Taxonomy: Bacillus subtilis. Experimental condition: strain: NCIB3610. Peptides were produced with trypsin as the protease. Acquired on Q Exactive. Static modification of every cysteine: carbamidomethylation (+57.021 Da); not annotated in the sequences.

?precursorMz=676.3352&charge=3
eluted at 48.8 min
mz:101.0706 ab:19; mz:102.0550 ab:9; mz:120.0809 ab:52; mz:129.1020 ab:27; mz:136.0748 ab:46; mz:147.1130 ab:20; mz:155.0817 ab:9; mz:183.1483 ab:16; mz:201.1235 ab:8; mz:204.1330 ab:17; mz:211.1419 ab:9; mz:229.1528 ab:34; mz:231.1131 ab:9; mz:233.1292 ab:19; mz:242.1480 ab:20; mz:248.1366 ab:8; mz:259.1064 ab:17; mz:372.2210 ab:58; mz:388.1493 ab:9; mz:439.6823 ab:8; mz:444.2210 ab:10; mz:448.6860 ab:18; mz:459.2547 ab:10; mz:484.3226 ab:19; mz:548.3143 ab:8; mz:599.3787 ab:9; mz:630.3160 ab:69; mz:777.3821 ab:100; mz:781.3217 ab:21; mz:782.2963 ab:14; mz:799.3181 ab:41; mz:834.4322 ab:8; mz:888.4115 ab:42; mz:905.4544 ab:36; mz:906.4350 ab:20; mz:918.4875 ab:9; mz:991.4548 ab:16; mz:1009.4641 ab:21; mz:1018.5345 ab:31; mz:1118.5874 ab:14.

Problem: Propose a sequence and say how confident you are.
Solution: QFESSYGPLLQFGNSPAGK
Confidence: 99%

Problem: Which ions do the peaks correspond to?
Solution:
777.38,y_8
630.32,y_7
372.22,y_4
120.08,F immonium
136.07,Y immonium
888.41,y_9-NH3
799.32,b_7
905.45,y_9
1018.53,y_10
129.10,y_1-H2O
781.32,b_7-H2O
1009.46,b_9
242.15,int. LQ
147.11,y_1
101.07,a_1
204.13,y_2
259.11,b_2-NH3
183.15,int. PL-CO
991.45,b_9-H2O
782.30,b_7-NH3
459.25,y_5
444.22,y_9-H2O++
102.06,E immonium
155.08,int. GP
211.14,int. PL
388.15,b_3-NH3
248.14,a_2